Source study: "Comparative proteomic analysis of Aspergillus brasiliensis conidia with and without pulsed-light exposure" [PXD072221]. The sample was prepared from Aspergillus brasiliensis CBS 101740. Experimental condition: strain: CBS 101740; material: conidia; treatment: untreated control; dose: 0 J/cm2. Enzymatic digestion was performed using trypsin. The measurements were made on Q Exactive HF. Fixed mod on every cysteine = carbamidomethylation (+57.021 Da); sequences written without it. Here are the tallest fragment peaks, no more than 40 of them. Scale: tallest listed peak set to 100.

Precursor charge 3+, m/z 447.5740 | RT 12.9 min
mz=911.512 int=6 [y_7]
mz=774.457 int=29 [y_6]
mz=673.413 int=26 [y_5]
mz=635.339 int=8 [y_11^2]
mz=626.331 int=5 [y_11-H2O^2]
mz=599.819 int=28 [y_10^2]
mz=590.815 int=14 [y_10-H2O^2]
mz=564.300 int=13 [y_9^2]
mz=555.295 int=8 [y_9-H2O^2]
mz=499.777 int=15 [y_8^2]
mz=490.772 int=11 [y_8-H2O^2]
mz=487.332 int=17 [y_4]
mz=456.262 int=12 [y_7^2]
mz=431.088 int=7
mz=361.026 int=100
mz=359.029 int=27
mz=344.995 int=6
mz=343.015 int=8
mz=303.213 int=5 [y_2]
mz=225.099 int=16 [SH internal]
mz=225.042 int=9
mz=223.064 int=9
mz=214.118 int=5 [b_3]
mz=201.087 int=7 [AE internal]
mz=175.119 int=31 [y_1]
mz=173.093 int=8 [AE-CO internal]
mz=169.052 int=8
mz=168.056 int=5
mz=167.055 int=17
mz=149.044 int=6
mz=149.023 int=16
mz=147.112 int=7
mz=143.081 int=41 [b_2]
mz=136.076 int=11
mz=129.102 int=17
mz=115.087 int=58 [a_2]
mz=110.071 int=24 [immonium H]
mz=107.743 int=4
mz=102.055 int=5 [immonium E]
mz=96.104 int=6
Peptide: AAAESHTWALKR
How sure: 0.99
Mods: none
Chemical formula: C59H93N19O17
Monoisotopic mass: 1339.6997 Da
Explained intensity: 60%
Bond coverage: 10 of 11
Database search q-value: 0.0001
Organism: Aspergillus brasiliensis
Precursor neutral mass: 1339.700 Da
Order taken from the database: A9-L10